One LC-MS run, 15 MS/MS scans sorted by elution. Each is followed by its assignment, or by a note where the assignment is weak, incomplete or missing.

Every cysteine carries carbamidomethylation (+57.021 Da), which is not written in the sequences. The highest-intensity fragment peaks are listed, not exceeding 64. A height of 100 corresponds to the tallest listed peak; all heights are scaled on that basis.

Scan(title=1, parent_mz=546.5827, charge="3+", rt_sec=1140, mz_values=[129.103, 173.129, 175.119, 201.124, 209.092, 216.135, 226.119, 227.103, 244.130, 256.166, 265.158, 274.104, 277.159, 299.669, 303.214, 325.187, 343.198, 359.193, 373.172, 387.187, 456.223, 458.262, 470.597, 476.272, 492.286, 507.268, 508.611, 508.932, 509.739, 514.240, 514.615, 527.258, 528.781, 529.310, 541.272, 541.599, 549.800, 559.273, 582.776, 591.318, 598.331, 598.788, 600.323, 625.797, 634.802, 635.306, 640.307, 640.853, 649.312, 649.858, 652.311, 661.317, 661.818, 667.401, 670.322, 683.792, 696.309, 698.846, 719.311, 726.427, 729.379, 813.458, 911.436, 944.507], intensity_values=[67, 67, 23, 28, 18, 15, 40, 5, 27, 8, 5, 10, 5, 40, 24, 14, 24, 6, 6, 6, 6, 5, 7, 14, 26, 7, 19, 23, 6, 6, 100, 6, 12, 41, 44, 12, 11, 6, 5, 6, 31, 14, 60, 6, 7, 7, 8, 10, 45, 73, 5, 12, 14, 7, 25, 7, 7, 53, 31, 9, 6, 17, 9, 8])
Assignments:
m/z 175.119: y1 +R
m/z 303.214: y2 +K
m/z 667.401: y5 +HLN
m/z 683.792: y11²⁺
m/z 719.311: y12²⁺ +A
m/z 201.124: b2 +SL
m/z 359.193: b4 +AS
m/z 527.258: y9-H3PO4²⁺
m/z 634.802: y11-H3PO4²⁺
m/z 670.322: y12-H3PO4²⁺
m/z 173.129: a2
m/z 635.306: y11-H3PO4²⁺+i
Candidate: SLASQS[Phospho]SDDHLNKR 0.55; SLASQSS[Phospho]DDHLNKR 0.45

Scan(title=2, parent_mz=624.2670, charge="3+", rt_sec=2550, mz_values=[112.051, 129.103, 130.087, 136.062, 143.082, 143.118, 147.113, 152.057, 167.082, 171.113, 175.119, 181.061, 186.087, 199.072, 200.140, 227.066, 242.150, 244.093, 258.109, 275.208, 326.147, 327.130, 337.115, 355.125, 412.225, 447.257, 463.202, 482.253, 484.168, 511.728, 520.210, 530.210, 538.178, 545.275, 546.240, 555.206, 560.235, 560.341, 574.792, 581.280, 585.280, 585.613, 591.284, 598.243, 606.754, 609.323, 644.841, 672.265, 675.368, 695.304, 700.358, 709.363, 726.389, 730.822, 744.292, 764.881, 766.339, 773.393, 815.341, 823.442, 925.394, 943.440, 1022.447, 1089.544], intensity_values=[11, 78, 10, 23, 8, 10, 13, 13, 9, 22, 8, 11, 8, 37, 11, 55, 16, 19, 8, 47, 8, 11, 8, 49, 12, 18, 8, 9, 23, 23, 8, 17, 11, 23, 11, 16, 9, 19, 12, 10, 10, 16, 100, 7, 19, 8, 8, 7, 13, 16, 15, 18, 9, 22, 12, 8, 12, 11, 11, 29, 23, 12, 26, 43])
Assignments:
m/z 175.119: y1 +R
m/z 581.280: y5
m/z 925.394: y8 +PCS
m/z 463.202: y8²⁺
m/z 1022.447: y9 +P
m/z 511.728: y9²⁺
m/z 672.265: y12²⁺ +GPS[Phospho]
m/z 744.292: y14²⁺ +GS
m/z 171.113: b2 +VA
m/z 242.150: b3 +A
m/z 326.147: y6-NH3²⁺
m/z 546.240: y10-H3PO4²⁺
m/z 695.304: y14-H3PO4²⁺
m/z 730.822: y15-H3PO4²⁺
m/z 766.339: y16-H3PO4²⁺
m/z 143.118: a2
Candidate: VAAAAGSGPS[Phospho]PPCSPGHDR 0.99
PTMs: phosphorylation on S10 | Mass error: -2.0 ppm | Bonds covered: 8 of 18

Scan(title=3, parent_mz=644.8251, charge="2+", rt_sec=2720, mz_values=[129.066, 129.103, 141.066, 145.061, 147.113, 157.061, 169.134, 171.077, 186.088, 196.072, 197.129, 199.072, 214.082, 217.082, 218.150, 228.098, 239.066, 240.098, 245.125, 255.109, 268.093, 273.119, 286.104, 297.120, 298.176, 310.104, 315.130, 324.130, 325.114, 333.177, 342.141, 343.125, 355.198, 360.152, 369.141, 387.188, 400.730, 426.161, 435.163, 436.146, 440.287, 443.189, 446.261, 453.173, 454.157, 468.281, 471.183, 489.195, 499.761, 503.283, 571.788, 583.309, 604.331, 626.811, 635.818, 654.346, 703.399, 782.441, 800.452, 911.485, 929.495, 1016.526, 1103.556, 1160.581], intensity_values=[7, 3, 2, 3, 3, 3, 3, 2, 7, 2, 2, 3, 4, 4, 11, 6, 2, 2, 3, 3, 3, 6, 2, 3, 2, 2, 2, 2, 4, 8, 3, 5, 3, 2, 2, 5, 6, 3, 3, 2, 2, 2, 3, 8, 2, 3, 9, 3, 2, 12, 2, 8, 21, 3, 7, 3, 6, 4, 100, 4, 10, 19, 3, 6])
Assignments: -
Candidate: unassigned

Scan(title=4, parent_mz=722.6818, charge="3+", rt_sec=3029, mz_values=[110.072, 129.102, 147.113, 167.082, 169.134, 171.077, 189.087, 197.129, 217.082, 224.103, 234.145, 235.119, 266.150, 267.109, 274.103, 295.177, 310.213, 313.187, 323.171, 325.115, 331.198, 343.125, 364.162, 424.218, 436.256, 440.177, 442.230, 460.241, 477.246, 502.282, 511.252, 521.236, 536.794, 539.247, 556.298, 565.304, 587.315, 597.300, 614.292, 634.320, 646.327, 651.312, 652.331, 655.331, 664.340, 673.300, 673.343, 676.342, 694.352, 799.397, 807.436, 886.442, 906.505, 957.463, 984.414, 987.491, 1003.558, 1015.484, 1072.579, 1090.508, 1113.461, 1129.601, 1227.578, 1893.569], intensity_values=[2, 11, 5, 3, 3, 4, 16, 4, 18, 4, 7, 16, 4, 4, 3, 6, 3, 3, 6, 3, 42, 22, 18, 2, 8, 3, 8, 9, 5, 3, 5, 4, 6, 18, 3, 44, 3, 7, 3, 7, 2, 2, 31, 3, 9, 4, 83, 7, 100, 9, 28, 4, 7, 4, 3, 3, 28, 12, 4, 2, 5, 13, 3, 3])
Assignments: -
Candidate: unassigned

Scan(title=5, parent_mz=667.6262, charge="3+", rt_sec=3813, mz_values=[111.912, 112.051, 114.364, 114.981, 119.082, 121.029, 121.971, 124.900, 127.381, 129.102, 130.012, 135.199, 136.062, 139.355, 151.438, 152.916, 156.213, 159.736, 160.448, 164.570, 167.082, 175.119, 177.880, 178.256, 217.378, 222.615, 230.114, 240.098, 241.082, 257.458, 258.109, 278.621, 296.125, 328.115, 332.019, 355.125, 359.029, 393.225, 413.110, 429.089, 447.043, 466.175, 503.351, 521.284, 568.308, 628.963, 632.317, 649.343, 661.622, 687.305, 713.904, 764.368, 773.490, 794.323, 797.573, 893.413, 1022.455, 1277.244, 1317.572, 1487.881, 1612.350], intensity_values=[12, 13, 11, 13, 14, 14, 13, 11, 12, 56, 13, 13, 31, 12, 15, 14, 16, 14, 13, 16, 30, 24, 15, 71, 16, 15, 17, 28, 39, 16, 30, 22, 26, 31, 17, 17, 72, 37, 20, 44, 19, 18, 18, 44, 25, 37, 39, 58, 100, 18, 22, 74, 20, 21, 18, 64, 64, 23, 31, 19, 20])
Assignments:
m/z 175.119: y1 +R
m/z 393.225: y3 +AF
m/z 521.284: y4 +Q
m/z 649.343: y5 +Q
m/z 764.368: y6 +D
m/z 893.413: y7 +E
m/z 1022.455: y8 +E
m/z 258.109: b2 +QE
m/z 632.317: y5-NH3
m/z 1317.572: y11-H3PO4
m/z 240.098: b2-H2O
m/z 241.082: b2-NH3
m/z 328.115: b3-NH3
m/z 568.308: b5-H2O
m/z 230.114: a2
m/z 661.622: precursor-H2O³⁺
Candidate: QESLKS[Phospho]PEEEDQQAFR 0.98
PTMs: phosphorylation on S6 | Mass error: +2.2 ppm | Bonds covered: 8 of 15

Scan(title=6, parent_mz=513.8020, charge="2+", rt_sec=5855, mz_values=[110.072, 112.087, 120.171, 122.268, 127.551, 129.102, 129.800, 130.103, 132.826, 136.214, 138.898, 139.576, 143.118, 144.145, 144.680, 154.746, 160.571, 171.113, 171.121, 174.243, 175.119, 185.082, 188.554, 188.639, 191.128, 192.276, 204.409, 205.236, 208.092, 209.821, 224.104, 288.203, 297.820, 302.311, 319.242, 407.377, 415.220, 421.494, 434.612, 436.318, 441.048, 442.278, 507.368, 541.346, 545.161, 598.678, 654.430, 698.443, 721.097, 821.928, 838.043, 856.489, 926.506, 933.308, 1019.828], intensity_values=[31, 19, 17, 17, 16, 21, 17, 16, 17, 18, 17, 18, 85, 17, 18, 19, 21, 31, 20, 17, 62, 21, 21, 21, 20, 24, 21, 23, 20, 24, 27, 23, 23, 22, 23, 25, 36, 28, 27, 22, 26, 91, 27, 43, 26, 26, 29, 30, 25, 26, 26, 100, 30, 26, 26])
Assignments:
m/z 175.119: y1 +R
m/z 442.278: y4 +PIG
m/z 541.346: y5 +V
m/z 654.430: y6 +L
m/z 856.489: y8 +DS
m/z 171.113: b2 +AV
m/z 143.118: a2
m/z 415.220: int. VDSL
m/z 112.087: imm. R-NH3
Candidate: AVDSLVPIGR 0.90
PTMs: none | Mass error: +2.4 ppm | Bonds covered: 5 of 9

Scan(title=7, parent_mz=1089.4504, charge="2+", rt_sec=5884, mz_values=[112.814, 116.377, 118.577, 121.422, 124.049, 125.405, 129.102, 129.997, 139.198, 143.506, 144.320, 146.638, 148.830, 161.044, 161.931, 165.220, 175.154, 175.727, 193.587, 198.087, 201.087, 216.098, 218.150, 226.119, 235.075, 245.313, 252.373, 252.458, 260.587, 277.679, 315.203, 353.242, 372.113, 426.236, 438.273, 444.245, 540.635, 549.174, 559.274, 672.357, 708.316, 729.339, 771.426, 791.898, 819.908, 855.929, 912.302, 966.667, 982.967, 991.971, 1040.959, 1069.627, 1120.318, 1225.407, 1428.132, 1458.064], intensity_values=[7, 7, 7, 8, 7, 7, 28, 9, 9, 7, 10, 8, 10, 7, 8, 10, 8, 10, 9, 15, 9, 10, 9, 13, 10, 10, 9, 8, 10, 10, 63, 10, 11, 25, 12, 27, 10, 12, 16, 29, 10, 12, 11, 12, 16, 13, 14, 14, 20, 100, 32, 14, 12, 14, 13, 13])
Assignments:
m/z 218.150: y2 +AK
m/z 315.203: y3 +P
m/z 444.245: y4 +E
m/z 559.274: y5 +D
m/z 672.357: y6 +I
m/z 771.426: y7 +V
m/z 1069.627: y10 +GKL
m/z 216.098: b3 +GSA
m/z 129.102: y1-H2O
m/z 426.236: y4-H2O
m/z 198.087: b3-H2O
Candidate: GSAEGS[Phospho]S[Phospho]DEEGKLVIDEPAK 0.80; GS[Phospho]AEGSS[Phospho]DEEGKLVIDEPAK 0.05

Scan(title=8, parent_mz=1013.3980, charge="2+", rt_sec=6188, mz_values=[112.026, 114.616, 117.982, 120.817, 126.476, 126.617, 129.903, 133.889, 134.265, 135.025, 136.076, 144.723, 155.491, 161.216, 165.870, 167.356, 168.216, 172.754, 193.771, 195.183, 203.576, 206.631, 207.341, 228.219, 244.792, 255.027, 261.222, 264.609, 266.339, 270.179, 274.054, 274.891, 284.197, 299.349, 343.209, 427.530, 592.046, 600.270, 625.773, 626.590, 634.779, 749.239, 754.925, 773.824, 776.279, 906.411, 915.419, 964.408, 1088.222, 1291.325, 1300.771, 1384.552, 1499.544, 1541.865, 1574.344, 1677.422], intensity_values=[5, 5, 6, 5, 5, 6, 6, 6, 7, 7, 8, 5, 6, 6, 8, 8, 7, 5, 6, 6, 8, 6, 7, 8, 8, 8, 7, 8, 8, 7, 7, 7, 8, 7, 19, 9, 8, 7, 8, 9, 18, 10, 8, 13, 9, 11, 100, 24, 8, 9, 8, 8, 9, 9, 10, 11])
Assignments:
m/z 343.209: y3 +PAR
m/z 284.197: b3 +GLL
m/z 600.270: y10-H3PO4²⁺
m/z 964.408: precursor-H3PO4²⁺
m/z 136.076: imm. Y
Candidate: GLLYDS[Phospho]S[Phospho]EEDEERPAR 0.30; GLLY[Phospho]DSS[Phospho]EEDEERPAR 0.25

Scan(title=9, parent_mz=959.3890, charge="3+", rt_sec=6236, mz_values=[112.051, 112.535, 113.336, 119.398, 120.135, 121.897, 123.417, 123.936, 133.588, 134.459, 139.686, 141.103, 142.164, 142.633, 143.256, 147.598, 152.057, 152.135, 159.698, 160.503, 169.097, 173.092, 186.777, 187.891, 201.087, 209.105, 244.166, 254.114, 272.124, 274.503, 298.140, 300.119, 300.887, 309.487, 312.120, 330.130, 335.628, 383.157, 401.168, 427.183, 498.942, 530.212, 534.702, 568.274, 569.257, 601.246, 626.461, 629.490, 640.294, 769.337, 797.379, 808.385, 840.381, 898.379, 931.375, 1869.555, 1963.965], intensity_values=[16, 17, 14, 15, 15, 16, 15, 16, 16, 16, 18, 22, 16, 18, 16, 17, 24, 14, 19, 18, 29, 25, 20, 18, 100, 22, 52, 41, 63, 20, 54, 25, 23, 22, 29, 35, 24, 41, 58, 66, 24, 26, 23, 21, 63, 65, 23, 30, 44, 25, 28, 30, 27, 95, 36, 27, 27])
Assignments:
m/z 244.166: y2 +PK
m/z 931.375: y9
m/z 201.087: b2 +EA
m/z 272.124: b3 +A
m/z 401.168: b4 +E
m/z 601.246: b6 +AE
m/z 769.337: b8 +PA
m/z 898.379: b9 +E
m/z 254.114: b3-H2O
m/z 383.157: b4-H2O
m/z 173.092: a2
m/z 298.140: int. AEP
m/z 312.120: int. EAE-H2O
m/z 330.130: int. EAE
m/z 427.183: int. EAEP
m/z 569.257: int. PAAEAE
Candidate: EAAEAEPAEPSS[Phospho]PAAEAEGASASSTSS[Phospho]PK 0.30; EAAEAEPAEPS[Phospho]SPAAEAEGASASSTSS[Phospho]PK 0.10; EAAEAEPAEPSSPAAEAEGAS[Phospho]ASSTSS[Phospho]PK 0.05; EAAEAEPAEPSS[Phospho]PAAEAEGASASSTS[Phospho]SPK 0.05

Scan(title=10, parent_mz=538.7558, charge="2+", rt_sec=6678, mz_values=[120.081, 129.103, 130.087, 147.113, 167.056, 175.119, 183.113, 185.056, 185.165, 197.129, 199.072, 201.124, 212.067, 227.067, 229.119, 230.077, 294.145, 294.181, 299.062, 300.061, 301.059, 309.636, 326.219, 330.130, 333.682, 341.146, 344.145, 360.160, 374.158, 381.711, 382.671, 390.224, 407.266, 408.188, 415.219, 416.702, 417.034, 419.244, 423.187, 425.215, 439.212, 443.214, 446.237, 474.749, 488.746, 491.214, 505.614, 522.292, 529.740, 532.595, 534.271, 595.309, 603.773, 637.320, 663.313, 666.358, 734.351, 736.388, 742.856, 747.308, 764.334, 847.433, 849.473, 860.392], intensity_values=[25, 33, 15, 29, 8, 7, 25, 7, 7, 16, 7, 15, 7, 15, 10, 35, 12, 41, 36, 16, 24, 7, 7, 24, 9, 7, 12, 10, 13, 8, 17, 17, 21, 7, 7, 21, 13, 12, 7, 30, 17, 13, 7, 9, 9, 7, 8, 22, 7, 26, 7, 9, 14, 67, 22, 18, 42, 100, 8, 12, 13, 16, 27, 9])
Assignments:
m/z 175.119: y1 +R
m/z 419.244: y3 +IM
m/z 534.271: y4 +D
m/z 663.313: y5 +E
m/z 734.351: y6 +A
m/z 847.433: y7 +L
m/z 230.077: b2 +DN
m/z 415.219: y7-H2O²⁺
m/z 212.067: b2-H2O
Candidate: DNLAEDIMR 0.90
PTMs: none | Mass error: +0.2 ppm | Bonds covered: 6 of 8

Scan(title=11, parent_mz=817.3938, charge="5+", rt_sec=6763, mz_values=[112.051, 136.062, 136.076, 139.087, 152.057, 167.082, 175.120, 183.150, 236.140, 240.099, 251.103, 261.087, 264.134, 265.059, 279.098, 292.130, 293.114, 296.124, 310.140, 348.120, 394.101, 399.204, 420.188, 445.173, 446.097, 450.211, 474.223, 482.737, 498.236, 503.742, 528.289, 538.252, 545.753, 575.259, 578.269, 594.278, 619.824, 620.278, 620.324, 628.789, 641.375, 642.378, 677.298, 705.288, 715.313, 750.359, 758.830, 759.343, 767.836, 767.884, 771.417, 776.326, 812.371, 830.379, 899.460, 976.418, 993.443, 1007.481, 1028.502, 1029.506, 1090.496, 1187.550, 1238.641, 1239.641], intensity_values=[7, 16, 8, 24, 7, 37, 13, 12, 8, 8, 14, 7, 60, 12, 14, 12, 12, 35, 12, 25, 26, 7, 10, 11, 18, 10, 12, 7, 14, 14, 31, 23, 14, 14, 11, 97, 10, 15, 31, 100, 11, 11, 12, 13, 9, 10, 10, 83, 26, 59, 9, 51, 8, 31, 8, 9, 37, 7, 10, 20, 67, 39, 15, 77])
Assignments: -
Candidate: no confident match

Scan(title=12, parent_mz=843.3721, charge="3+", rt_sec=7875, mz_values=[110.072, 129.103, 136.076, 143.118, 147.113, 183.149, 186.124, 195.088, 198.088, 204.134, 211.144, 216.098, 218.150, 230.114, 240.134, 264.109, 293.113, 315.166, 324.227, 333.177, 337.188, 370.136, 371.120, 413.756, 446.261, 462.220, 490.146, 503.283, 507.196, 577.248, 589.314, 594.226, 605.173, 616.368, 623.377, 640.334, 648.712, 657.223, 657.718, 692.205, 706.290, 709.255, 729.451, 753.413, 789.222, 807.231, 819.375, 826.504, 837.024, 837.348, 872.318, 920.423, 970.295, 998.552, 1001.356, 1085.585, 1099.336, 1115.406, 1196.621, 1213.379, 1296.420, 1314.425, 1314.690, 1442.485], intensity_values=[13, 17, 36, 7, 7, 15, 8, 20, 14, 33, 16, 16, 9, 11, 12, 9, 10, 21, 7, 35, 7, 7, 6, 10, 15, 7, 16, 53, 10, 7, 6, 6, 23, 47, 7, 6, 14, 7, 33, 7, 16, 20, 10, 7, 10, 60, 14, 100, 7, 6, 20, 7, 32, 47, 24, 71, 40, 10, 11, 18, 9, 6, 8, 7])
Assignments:
m/z 147.113: y1 +K
m/z 218.150: y2 +A
m/z 333.177: y3 +D
m/z 462.220: y4 +E
m/z 577.248: y5 +D
m/z 706.290: y6 +E
m/z 819.375: y7 +I
m/z 920.423: y8 +T
m/z 129.103: y1-H2O
m/z 315.166: y3-H2O
m/z 240.134: b3-H2O
m/z 337.188: b4-H2O
Candidate: GSLPPAALESSDS[Phospho]TNTTIEDEDAK 0.20; GSLPPAALESSDSTNT[Phospho]TIEDEDAK 0.15; GS[Phospho]LPPAALESSDSTNTTIEDEDAK 0.15; GSLPPAALESSDST[Phospho]NTTIEDEDAK 0.15

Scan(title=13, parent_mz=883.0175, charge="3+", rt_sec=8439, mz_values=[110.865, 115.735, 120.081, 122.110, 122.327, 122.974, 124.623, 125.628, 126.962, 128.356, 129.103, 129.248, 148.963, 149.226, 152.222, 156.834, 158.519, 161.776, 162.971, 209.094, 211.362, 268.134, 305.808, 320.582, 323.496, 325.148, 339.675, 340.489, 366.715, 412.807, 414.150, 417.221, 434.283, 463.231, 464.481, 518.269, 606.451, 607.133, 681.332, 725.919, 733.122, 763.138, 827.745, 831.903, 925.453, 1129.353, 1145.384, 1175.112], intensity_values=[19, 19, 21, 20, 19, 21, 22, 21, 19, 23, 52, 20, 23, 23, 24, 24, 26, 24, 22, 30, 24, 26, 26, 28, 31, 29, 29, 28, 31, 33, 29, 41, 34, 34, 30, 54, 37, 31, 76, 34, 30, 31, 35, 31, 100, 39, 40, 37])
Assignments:
m/z 417.221: y4
m/z 518.269: y5 +T
m/z 681.332: y6 +Y
m/z 925.453: y8 +PF
m/z 463.231: y8²⁺
m/z 120.081: imm. F
Candidate: LKS[Phospho]VEDEM[Oxidation]DS[Phospho]PGEEPFYTGQGR 0.60

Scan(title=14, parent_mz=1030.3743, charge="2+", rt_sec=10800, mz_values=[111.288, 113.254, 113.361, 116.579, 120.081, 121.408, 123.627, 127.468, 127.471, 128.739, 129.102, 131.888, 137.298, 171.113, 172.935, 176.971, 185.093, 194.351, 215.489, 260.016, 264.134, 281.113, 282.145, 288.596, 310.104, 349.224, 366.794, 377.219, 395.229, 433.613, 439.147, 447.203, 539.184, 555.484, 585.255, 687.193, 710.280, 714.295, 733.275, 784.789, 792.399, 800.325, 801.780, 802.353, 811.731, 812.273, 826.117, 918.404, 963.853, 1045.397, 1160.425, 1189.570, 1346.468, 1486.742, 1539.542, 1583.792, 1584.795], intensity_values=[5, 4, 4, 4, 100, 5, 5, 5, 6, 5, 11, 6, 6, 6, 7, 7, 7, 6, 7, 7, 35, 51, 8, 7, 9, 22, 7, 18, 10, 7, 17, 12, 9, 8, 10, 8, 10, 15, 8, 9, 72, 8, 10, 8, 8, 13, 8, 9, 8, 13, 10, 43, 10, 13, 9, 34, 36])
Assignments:
m/z 281.113: y2 +FD
m/z 802.353: y7
m/z 812.273: b6
m/z 963.853: b16²⁺
m/z 585.255: b5-H3PO4
m/z 714.295: b6-H3PO4
m/z 1045.397: b9-H3PO4
m/z 1160.425: b10-H3PO4
m/z 784.789: b14-H3PO4²⁺
m/z 120.081: imm. F
Candidate: KEES[Phospho]EESEDDM[Oxidation]GFGLFD 0.90
PTMs: phosphorylation on S4 and oxidation on M11 | Mass error: +2.5 ppm | Bonds covered: 4 of 16

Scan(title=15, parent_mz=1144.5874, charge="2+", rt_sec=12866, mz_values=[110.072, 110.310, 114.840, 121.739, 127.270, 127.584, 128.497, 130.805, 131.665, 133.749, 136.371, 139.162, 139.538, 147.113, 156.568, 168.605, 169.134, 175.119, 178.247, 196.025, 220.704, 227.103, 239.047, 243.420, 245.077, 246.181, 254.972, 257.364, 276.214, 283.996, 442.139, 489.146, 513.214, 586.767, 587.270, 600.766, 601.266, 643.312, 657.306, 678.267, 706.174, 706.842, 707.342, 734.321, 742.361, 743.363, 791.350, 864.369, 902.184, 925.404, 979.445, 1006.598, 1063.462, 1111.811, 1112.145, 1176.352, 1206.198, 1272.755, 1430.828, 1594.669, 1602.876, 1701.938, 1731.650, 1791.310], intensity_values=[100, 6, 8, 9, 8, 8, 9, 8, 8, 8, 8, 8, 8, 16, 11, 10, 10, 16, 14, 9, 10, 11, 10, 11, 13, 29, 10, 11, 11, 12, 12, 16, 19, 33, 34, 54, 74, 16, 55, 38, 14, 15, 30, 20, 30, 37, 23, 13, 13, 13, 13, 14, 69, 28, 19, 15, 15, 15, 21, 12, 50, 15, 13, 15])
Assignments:
m/z 175.119: y1 +R
m/z 1272.755: y12
m/z 1430.828: y14 +GT
m/z 1602.876: y16 +GD
m/z 1701.938: y17 +V
Candidate: VQDDEVGDGTTSVTVLAAELLR 0.60

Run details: organism=Mus musculus. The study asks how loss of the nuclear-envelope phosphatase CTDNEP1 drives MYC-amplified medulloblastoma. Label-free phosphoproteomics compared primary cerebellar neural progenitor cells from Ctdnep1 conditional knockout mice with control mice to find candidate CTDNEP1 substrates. Primary cerebellar neural progenitor cells, trypsin digestion, phosphopeptide analysis; nano-LC (EASY-nLC 1200, PepMap C18, 260 min gradient) on Orbitrap Fusion Lumos, data-dependent HCD MS/MS, label-free; PEAKS Studio 8.5. Proteins were proteolysed with trypsin.